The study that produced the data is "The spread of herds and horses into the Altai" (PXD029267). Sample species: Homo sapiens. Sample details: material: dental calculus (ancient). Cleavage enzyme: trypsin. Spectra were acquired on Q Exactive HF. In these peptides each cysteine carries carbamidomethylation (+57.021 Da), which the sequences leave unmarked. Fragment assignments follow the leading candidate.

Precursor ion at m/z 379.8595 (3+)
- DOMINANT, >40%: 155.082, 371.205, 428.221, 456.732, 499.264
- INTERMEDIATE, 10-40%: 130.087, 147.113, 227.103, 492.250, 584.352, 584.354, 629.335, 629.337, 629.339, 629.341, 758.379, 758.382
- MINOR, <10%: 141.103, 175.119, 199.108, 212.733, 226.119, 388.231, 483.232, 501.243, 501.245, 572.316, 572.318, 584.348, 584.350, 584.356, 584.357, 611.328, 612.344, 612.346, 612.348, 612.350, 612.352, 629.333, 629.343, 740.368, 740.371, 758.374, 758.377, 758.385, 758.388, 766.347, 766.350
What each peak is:
- 147.113: y1 +K
- 572.316: y5
- 629.337: y6 +G
- 758.379: y7 +Q(deam)
- 428.221: y8^2 +P
- 456.732: y9^2 +G
- 492.250: y10^2 +A
- 155.082: b2 +GP
- 226.119: b3 +A
- 130.087: y1-17
- 611.328: y6-18
- 740.368: y7-18
- 199.108: internal PQ(deam)-28
- 227.103: internal PQ(deam)
Ranking: {"GPAGPQ(deam)GPRGDK": "almost certain, 99%"}
Modifications: deamidation on Q6
Chemical formula: C47H76N16O17
Intensity explained: 43%
Bond coverage: 7 of 11
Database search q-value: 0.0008
Taxon: Homo sapiens